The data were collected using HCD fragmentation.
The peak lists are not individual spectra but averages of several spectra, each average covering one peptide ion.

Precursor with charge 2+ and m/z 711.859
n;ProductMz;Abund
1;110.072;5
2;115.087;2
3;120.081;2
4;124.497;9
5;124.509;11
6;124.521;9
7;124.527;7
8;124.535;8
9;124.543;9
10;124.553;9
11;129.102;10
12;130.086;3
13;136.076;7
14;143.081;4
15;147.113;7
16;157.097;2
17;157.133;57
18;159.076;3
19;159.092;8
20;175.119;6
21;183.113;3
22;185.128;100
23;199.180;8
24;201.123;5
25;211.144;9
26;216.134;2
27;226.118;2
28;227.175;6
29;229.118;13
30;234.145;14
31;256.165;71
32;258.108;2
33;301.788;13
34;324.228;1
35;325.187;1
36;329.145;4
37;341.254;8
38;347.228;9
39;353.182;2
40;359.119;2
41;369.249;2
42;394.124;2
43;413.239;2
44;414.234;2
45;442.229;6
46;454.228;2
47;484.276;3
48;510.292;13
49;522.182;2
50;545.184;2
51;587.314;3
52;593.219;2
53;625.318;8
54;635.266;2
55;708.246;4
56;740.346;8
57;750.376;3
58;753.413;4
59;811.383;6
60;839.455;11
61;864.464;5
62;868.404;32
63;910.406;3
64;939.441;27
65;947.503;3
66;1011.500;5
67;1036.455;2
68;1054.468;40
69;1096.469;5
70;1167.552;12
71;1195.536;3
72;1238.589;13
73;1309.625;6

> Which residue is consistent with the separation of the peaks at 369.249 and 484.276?
The interval measures 115.027 and matches aspartate (D), residue mass 115.027.

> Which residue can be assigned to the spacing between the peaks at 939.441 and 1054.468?
The gap equals 115.027 and corresponds to aspartate (D), which has a residue mass of 115.027.

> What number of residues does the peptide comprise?
14 residues.

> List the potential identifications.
{"IAALDAGADDYLSK": "confident, 99%"}

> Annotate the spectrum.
{"185.128": "b2", "256.165": "b3", "157.133": "a2", "1054.468": "y10", "868.404": "y8", "939.441": "y9", "234.145": "y2", "510.292": "y4", "229.118": "int. LD", "1238.589": "y12", "1167.552": "y11", "129.102": "y1-H2O", "347.228": "y3", "625.318": "y5", "740.346": "y6", "341.254": "a4", "147.113": "y1", "136.076": "Y immonium", "811.383": "y7", "1309.625": "y13", "201.123": "int. LS", "143.081": "int. AA", "484.276": "b5", "130.086": "y1-NH3", "183.113": "int. LS-H2O", "115.087": "int. AA-CO", "216.134": "y2-H2O", "1036.455": "y10-H2O", "394.124": "int. DDY", "369.249": "b4", "359.119": "int. GADD"}

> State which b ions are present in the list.
b2, b3, b4 and b5.

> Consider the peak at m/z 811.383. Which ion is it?
m/z 811.383 represents y7, namely the last 7 residues (ADDYLSK), charge 1+.

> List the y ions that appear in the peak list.
y1, y2, y3, y4, y5, y6, y7, y8, y9, y10, y11, y12 and y13.